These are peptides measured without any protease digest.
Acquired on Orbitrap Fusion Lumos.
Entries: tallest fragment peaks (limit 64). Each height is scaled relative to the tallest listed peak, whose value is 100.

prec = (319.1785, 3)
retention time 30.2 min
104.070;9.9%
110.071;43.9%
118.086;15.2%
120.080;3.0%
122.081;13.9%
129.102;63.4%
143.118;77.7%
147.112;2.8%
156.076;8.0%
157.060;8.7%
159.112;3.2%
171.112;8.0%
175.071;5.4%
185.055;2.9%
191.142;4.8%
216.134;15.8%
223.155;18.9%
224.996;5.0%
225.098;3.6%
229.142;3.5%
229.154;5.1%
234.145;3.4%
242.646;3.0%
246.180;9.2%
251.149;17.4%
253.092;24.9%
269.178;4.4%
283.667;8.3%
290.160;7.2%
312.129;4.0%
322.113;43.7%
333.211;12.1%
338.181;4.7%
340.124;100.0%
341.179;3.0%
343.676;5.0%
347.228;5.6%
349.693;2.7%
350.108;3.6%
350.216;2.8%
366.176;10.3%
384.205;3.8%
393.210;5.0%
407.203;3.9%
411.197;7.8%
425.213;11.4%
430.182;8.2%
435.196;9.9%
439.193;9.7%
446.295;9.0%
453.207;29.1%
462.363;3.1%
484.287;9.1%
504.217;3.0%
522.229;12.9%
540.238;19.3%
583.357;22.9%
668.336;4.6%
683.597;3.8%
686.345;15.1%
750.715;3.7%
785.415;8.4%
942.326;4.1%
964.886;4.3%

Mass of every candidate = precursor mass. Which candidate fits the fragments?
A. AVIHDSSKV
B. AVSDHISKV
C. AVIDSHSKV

B = AVSDHISKV. b and y ions with a match: 6 for A, 9 for B and 6 for C.

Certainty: 99%
Peak assignments: 118.086 (y1), 246.180 (y2), 333.211 (y3), 446.295 (y4), 583.357 (y5), 349.693 (y6++), 785.415 (y7), 393.210 (y7++), 171.112 (b2), 229.154 (y2-NH3), 283.667 (y5-NH3++), 341.179 (y6-NH3++), 384.205 (y7-H2O++), 143.118 (a2), 322.113 (int. SDH-H2O), 338.181 (int. HIS), 340.124 (int. SDH), 366.176 (int. DHI), 439.193 (int. VSDH), 453.207 (int. SDHI), 110.071 (Imm-H)